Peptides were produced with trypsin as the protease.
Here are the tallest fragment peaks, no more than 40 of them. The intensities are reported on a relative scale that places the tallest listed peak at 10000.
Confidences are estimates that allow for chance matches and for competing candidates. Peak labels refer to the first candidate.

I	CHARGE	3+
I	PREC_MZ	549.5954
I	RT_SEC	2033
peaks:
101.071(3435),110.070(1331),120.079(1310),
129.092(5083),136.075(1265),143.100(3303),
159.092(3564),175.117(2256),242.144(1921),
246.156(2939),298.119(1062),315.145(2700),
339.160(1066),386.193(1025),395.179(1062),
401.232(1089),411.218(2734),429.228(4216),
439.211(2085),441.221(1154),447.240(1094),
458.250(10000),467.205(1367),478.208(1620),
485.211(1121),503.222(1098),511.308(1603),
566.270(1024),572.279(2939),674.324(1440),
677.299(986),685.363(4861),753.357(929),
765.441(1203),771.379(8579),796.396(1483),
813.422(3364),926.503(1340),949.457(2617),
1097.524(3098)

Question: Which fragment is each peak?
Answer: 175.117 is y1 +R, 458.250 is y3 +PW, 674.324 is y5 +TD, 771.379 is y6 +P, 386.193 is y6^2, 315.145 is b2 +WQ, 478.208 is b3 +Y, 677.299 is b5 +AQ, 441.221 is y3-NH3, 753.357 is y6-H2O, 298.119 is b2-NH3, 101.071 is imm. Q, 136.075 is imm. Y, 159.092 is imm. W

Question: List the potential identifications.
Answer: WQYAQQAPTDPWR
Certainty: very high
Also possible: n/a

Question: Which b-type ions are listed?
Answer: b2, b3 and b5.

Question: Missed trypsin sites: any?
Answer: Missed sites: 0.